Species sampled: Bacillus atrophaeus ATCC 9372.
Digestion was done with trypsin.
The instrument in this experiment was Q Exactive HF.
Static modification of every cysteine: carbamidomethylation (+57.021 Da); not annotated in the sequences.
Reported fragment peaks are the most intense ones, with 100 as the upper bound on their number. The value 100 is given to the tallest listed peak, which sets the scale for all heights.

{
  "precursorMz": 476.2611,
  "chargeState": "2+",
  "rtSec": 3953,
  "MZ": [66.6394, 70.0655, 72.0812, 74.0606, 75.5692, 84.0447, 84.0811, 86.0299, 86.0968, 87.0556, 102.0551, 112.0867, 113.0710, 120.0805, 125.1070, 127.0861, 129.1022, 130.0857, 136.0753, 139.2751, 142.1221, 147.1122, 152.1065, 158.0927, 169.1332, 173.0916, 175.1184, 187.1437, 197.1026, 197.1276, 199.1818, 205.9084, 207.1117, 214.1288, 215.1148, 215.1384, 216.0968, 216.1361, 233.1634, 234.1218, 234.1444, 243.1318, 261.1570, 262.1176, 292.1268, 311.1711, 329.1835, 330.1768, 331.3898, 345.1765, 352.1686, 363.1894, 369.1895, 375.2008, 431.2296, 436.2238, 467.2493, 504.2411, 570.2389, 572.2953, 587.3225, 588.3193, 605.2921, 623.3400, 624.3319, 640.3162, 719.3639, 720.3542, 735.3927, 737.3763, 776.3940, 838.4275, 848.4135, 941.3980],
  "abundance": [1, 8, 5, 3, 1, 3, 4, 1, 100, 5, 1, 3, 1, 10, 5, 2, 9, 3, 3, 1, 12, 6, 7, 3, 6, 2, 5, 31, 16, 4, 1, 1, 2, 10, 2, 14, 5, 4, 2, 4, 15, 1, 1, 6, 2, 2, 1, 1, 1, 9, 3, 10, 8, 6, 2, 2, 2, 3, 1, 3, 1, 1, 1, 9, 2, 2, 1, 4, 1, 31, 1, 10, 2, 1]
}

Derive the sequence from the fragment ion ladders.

In neutral form, the 2+ precursor at m/z 476.2611 has a mass of 950.508 Da.

y fragments, read from the C-terminus, starting with one water and one proton (19.018):
y1 147.1122: +128.0944 = K
y2 234.1444: +87.0322 = S
y3 363.1894: +129.0450 = E
y5 623.3400: +260.1506 = a mass that would fit F + L/I
y6 737.3763: +114.0363 = N
y7 838.4275: +101.0512 = T
Whole peptide (MH+) minus the last y ion: 113.09 = L/I

b series, reading in from the N-terminus, initial value a proton (1.007):
b2 215.1384: +214.1311 = a mass that would fit L/I + T
b3 329.1835: +114.0451 = N

Combined: LTN[gap 260.1506]ESK. These steps give only the mass of each gap. L stands for leucine or isoleucine, which have the same mass.

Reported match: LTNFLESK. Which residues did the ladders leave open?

260.1506: FL, 260.152 by calculation
Whole peptide: calculated 950.507 Da, measured 950.508.

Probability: 99%
Matched peaks:
immonium T 74.0606
immonium E-H2O 84.0447
immonium K-NH3 84.0811
immonium L/I 86.0968
immonium N 87.0556
immonium E 102.0551
immonium F 120.0805
y1-H2O 129.1022
y1-NH3 130.0857
y1 147.1122
a2 187.1437
b2-H2O 197.1276
b2 215.1384
int TN 216.0968
y2-H2O 216.1361
int FL-CO 233.1634
int NF-CO 234.1218
y2 234.1444
int LE 243.1318
int FL 261.1570
int NF 262.1176
b3-H2O 311.1711
b3 329.1835
y3-H2O 345.1765
y3 363.1894
y6++ 369.1895
int NFL 375.2008
p-H2O++ 467.2493
int NFLE 504.2411
y5 623.3400
y6-H2O 719.3639
y6-NH3 720.3542
y6 737.3763
y7 838.4275